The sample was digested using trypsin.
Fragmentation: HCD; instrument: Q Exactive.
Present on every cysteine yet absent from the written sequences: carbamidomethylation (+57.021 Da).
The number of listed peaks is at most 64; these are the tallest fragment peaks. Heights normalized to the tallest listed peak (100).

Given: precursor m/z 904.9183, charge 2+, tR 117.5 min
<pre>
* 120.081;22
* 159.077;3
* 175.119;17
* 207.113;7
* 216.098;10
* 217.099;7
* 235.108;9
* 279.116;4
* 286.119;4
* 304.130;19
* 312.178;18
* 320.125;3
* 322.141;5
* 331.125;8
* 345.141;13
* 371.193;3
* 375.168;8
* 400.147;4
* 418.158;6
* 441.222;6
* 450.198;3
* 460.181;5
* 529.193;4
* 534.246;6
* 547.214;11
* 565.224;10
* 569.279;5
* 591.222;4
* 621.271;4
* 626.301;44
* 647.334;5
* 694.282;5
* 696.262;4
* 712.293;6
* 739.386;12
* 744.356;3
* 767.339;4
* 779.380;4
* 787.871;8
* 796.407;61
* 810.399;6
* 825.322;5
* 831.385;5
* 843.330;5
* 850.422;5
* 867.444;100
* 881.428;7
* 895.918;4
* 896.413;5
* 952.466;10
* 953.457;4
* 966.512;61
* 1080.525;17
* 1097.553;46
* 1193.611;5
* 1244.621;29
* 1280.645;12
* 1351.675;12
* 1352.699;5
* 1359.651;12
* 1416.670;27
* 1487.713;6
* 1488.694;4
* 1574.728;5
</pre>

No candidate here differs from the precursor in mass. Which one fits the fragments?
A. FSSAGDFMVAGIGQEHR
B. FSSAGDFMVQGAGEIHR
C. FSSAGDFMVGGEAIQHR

The answer is A, FSSAGDFMVAGIGQEHR.

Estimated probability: 90%
Fragment matches:
- imm. F, 120.08
- internal SA, 159.08
- y1, 175.12
- a2, 207.11
- b2-H2O, 217.10
- b2, 235.11
- internal FM, 279.12
- b3-H2O, 304.13
- y2, 312.18
- internal GDF, 320.13
- b3, 322.14
- internal SAGD, 331.13
- b4-H2O, 375.17
- y3, 441.22
- b5, 450.20
- b6-H2O, 547.21
- b6, 565.22
- y4, 569.28
- y5, 626.30
- b7-H2O, 694.28
- b7, 712.29
- y6, 739.39
- y14²⁺, 744.36
- y7-NH3, 779.38
- y15²⁺, 787.87
- y7, 796.41
- b8-H2O, 825.32
- y16²⁺, 831.39
- b8, 843.33
- y8-NH3, 850.42
- y8, 867.44
- precursor-H2O²⁺, 895.92
- precursor-NH3²⁺, 896.41
- y9, 966.51
- y10-NH3, 1080.53
- y10, 1097.55
- y11, 1244.62
- y12, 1359.65
- y13, 1416.67
- y14, 1487.71
- y15, 1574.73
Likely also present: SQEIASLQAAYICAQR (2+), giving b2 216.10, b3 345.14, y4 534.25, y7 881.43, y8 952.47, y10 1193.61, y11 1280.65, y12 1351.68